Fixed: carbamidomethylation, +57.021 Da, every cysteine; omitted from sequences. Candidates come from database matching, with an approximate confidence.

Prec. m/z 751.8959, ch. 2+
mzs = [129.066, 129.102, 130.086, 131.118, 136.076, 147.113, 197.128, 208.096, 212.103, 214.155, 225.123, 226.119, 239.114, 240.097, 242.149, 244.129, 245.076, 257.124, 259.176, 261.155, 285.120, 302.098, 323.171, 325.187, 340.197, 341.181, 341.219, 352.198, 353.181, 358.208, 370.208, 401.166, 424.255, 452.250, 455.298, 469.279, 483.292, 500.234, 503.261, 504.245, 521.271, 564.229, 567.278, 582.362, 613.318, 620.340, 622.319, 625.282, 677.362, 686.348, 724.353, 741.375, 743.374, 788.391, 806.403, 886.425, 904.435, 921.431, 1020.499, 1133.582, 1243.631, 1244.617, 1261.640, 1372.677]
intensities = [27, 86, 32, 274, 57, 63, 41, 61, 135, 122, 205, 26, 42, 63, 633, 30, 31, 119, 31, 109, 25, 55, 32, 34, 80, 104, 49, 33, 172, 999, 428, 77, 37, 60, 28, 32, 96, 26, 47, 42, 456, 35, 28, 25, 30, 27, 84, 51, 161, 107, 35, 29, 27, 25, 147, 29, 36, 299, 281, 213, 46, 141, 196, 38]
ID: IQQLVDEGVYPNK, probability 99%
Calculated monoisotopic mass: 1501.7777 Da | Mass error: -0.3 ppm | Bonds covered: 11 of 12 | Protein: Uncharacterized protein (PBR_2836, D8DT83) | Precursor neutral mass: 1501.777 Da | Order taken from the database: I1-Q2
Interpreted peaks: 129.102: y1-H2O, 130.086: y1-NH3, 136.076: immonium Y, 147.113: y1, 212.103: internal PN, 214.155: a2, 225.123: b2-NH3, 242.149: b2, 244.129: y2-NH3, 245.076: internal DE, 257.124: internal QQ, 261.155: y2, 302.098: internal DEG, 340.197: y3-H2O, 341.181: y3-NH3, 341.219: internal QLV, 352.198: b3-H2O, 353.181: b3-NH3, 358.208: y3, 370.208: b3, 401.166: internal VDEG, 455.298: a4, 469.279: internal QQLV, 483.292: b4, 503.261: y4-H2O, 504.245: y4-NH3, 521.271: y4, 582.362: b5, 620.340: y5, 622.319: y11-H2O^2+, 677.362: y6, 686.348: y12-H2O^2+, 788.391: y7-H2O, 806.403: y7, 921.431: y8, 1020.499: y9, 1133.582: y10, 1243.631: y11-H2O, 1244.617: y11-NH3, 1261.640: y11, 1372.677: y12-NH3

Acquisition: The specimen is from Segatella baroniae B14. Proteins were cut into peptides with trypsin. Tandem mass spectra were obtained on Q Exactive HF by means of HCD fragmentation.